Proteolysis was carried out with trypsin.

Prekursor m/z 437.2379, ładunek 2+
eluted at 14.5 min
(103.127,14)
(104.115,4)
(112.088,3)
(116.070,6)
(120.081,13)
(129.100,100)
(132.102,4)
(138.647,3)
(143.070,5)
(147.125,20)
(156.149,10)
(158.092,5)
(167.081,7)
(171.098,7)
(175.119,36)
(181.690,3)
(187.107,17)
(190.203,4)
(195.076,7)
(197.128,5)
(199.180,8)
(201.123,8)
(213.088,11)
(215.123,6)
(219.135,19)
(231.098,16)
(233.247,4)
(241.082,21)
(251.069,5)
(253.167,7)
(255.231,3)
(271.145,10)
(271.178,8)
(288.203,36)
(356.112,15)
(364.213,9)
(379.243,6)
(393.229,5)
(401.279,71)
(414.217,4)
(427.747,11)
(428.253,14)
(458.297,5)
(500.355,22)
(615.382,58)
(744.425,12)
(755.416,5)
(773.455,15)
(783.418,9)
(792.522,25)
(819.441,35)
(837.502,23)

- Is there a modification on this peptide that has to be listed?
  No, nothing to report.

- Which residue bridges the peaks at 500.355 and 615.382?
  The residue mass of aspartate (D) is 115.027, which matches the gap of 115.027.

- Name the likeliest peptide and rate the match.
  EEDVILR
Conf.: 99%

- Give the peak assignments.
  175.12 y1, 288.20 y2, 500.36 y4, 615.38 y5, 744.43 y6, 158.09 y1-NH3, 271.18 y2-NH3, 241.08 b2-H2O, 356.11 b3-H2O, 231.10 a2, 112.09 R-NH3 immonium

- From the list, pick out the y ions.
  y1, y2, y4, y5 and y6.

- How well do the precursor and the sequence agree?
  m/z (calc) = 437.2374; error = +1.0 ppm.